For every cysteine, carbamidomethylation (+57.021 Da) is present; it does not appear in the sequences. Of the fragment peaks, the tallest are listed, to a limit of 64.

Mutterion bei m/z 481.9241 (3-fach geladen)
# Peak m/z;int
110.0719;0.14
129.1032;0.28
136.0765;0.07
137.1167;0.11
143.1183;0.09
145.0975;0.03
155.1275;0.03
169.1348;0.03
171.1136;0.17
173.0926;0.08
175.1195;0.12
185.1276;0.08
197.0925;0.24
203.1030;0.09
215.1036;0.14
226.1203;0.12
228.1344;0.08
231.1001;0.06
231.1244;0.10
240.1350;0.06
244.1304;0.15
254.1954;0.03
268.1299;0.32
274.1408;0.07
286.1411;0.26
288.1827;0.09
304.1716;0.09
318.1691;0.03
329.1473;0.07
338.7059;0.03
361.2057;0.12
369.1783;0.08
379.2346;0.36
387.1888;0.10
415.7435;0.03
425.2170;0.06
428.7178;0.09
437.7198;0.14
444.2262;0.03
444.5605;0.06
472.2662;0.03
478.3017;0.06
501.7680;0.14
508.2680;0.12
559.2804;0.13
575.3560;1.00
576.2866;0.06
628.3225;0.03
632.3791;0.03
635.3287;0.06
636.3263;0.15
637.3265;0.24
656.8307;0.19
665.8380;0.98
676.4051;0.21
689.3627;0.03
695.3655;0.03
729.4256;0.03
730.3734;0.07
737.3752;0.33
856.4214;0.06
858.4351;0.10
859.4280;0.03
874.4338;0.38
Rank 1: LGGVDKHTQFWR
Certainty: 99%
Modified residues: none
Chemical formula: C66H98N20O17
Intensity explained: 47%
Bonds covered: 10 of 11
Protein's organism: Homo sapiens
Observed mass: 1442.750 Da
Residues whose order the peaks leave open: F10-W11
Peak identities: 665.8380 y11²⁺ | 874.4338 y6 | 737.3752 y5 | 637.3265 y10²⁺ | 656.8307 y11-H2O²⁺ | 171.1136 b2 | 636.3263 y4 | 244.1304 internal DK | 215.1036 internal VD | 437.7198 y6²⁺ | 501.7680 y7²⁺ | 110.0719 imm H | 559.2804 y8²⁺ | 175.1195 y1 | 508.2680 y3 | 143.1183 a2 | 428.7178 y6-H2O²⁺ | 228.1344 b3 | 329.1473 internal GGVD | 425.2170 y10³⁺ | 635.3287 b11²⁺ | 856.4214 y6-H2O | 444.5605 y11³⁺+i | 444.2262 y11³⁺ | 628.3225 y10-H2O²⁺

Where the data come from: The sample under study is from Homo sapiens. Fragmentation was carried out by HCD.